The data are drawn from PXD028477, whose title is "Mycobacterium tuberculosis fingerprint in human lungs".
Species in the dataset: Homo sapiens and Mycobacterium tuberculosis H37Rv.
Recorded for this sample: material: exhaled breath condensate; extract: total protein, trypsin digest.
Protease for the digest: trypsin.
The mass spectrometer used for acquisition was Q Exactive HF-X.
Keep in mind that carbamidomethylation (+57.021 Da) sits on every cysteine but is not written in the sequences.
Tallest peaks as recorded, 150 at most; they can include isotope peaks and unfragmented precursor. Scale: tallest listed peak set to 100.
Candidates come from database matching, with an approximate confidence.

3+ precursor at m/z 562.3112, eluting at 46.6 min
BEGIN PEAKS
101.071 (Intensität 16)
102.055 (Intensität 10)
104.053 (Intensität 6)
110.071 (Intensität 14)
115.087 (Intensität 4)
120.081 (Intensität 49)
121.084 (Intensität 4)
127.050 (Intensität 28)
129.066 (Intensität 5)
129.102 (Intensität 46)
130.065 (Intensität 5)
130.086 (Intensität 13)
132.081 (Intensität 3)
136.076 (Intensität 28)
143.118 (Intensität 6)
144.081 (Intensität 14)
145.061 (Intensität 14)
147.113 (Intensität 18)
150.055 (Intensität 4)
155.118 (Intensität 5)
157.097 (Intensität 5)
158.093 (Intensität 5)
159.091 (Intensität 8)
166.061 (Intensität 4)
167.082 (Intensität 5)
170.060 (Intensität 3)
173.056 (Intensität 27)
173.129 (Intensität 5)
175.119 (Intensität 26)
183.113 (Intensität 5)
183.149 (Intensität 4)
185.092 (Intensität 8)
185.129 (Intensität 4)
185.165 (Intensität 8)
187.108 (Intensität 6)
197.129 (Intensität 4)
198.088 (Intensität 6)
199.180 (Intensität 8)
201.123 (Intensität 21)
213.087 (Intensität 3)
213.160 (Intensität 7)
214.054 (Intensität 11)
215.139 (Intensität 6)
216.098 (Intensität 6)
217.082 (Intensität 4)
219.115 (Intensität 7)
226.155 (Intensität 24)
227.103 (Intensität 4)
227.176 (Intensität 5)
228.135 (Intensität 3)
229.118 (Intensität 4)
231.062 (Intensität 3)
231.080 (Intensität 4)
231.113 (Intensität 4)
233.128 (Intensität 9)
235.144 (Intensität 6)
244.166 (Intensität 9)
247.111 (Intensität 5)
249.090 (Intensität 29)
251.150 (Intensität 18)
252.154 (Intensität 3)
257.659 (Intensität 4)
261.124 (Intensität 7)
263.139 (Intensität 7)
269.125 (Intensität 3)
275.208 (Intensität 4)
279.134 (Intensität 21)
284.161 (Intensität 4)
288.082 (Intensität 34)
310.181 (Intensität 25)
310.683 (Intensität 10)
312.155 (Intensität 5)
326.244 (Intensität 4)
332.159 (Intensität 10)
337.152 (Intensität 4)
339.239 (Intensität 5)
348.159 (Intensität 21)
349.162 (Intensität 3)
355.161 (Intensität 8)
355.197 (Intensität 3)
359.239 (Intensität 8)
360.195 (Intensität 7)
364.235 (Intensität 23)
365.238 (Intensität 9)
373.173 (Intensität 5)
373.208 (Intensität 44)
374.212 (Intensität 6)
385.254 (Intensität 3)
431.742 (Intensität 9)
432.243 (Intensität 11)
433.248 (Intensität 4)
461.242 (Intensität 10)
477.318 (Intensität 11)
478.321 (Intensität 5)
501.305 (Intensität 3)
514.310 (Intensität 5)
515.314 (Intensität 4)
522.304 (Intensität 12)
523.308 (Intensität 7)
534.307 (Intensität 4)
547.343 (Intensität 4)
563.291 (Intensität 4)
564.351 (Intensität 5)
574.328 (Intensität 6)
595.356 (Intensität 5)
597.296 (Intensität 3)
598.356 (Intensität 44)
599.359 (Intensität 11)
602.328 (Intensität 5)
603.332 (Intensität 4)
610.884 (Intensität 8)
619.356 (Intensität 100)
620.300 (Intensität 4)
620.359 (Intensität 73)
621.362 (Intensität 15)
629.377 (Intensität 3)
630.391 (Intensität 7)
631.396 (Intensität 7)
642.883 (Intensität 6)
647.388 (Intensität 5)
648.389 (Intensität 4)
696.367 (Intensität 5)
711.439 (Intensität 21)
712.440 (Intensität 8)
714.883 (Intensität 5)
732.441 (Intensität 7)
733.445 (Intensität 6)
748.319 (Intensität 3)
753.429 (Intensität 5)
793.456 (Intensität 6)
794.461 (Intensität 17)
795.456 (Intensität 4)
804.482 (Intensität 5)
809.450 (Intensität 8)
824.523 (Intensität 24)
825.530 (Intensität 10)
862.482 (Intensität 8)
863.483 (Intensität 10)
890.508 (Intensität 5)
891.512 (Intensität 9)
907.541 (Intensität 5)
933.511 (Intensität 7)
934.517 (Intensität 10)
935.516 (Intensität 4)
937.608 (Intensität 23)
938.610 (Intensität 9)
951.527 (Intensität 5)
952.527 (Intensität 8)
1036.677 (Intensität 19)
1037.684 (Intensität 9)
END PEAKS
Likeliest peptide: GDDITM(ox)VLILPKPEK
Confidence: almost certain
Modified residues: oxidation on M6; Formula: C75H129N17O24S; Monoisotopic mass: 1683.9117 Da; Mass error: +0.0 ppm; Bond coverage: 11 of 14; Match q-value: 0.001; Source protein: Antithrombin-III (SERPINC1, P01008); Precursor neutral mass: 1683.912 Da; Stretches of unproven order: G1-D2, T5-M6, P13-E14
Fragment matches: 129.102: y1-H2O, 373.208: y3, 598.356: y5, 288.082: b3, 173.056: b2, 824.523: y7, 937.608: y8, 711.439: y6, 348.159: internal-TM(ox)V, 1036.677: y9, 147.113: y1, 145.061: a2, 130.086: y1-NH3, 599.359: y5 isotope, 461.242: internal-ITM(ox)V, 102.055: immonium E, 825.530: y7 isotope, 938.610: y8 isotope, 1037.684: y9 isotope, 712.440: y6 isotope, 610.884: y11-CH4SO++, 360.195: internal-M(ox)VL, 642.883: y11++, 187.108: y3++, 374.212: y3 isotope, 104.053: immonium M, 339.239: internal-LPK, 326.244: internal-VLI, 349.162: internal-TM(ox)V isotope, 748.319: b7, 355.197: y3-H2O, 501.305: y4
Probably mixed in: IHLISTQSAIPYALR, charge 3, m/z 561.66; its peaks: 175.119: y1, 251.150: b2, 359.239: y3, 364.235: b3, 477.318: b4, 522.304: y4, 564.351: b5, 619.356: y5, 732.441: y6, 793.456: b7, 890.508: y8, 951.527: b9